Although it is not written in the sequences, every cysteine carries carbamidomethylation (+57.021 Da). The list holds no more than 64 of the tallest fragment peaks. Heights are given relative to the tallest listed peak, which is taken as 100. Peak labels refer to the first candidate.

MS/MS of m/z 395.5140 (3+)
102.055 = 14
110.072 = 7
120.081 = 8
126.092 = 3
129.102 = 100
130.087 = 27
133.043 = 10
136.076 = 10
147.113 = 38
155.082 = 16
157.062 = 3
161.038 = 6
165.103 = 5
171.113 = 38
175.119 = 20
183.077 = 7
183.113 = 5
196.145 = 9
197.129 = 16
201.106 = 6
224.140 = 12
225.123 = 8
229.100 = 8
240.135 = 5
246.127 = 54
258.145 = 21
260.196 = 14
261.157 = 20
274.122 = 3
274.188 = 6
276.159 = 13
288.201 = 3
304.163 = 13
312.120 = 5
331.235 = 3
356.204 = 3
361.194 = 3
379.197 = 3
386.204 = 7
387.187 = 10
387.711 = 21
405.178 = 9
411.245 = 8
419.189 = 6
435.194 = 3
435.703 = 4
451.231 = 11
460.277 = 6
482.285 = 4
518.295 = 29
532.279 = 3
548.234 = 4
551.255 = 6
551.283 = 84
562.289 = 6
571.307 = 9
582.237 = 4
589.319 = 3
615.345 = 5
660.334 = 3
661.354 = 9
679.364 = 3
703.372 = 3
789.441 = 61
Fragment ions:
| m/z | ion |
|---|---|
| 175.119 | y1 +R |
| 274.188 | y2 +V |
| 411.245 | y3 +H |
| 482.285 | y4 +A |
| 435.703 | y8++ |
| 102.055 | Imm-E |
| 110.072 | Imm-H |
Putative peptide: NEAGSDEAHVR
Confidence: 0.90
Chemical formula: C46H73N17O20 | Error: -1.4 ppm | Explained intensity: 7% | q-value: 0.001 | Protein match: Terribly reduced optic lobes, isoform BD (trol, A0ACD4DAU3) | Location: 3240-3250 | Residues the ladder does not order: N1-A3, G4-E7

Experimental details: Sample: Drosophila melanogaster. Recorded for this sample: strain: w1118; material: sperm from seminal vesicles; time: 7 days old; medium: cornmeal medium. The peptides result from digestion with trypsin. Spectra were acquired on Q Exactive.